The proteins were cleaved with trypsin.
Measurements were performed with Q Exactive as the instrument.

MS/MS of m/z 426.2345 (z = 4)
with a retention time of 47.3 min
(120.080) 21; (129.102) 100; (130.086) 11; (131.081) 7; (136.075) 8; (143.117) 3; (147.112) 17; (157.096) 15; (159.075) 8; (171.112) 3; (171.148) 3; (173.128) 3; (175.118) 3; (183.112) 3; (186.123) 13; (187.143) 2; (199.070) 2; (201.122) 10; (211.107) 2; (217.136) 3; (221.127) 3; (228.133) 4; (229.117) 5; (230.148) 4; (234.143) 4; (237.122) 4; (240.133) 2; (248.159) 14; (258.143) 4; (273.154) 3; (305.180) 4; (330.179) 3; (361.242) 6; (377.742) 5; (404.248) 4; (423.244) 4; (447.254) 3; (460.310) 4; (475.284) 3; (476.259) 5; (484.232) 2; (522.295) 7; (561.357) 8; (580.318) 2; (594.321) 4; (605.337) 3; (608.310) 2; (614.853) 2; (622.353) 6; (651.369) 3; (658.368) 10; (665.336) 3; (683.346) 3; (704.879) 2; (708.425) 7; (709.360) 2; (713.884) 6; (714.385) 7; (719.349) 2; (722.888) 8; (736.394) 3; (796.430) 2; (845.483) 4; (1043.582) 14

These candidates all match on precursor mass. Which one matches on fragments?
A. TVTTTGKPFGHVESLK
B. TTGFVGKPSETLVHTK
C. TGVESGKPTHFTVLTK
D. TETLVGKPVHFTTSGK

Choice C (TGVESGKPTHFTVLTK). b and y ions matched: 2 for A, 2 for B, 15 for C and 2 for D.

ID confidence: 0.99
Identified fragments:
m/z 147.112: y1
m/z 248.159: y2
m/z 361.242: y3
m/z 460.310: y4
m/z 561.357: y5
m/z 708.425: y6
m/z 845.483: y7
m/z 423.244: y7++
m/z 1043.582: y9
m/z 522.295: y9++
m/z 614.853: y11++
m/z 658.368: y12++
m/z 722.888: y13++
m/z 159.075: b2
m/z 258.143: b3
m/z 129.102: y1-H2O
m/z 130.086: y1-NH3
m/z 713.884: y13-H2O++
m/z 240.133: b3-H2O
m/z 131.081: a2
m/z 230.148: a3
m/z 157.096: int. GV
m/z 173.128: int. TV-CO
m/z 183.112: int. TV-H2O
m/z 186.123: int. GK
m/z 201.122: int. TV
m/z 211.107: int. VE-H2O
m/z 229.117: int. VE
m/z 273.154: int. SGK
m/z 683.346: int. PTHFTV
m/z 120.080: immonium F
m/z 714.385: y13-H2O++ M+1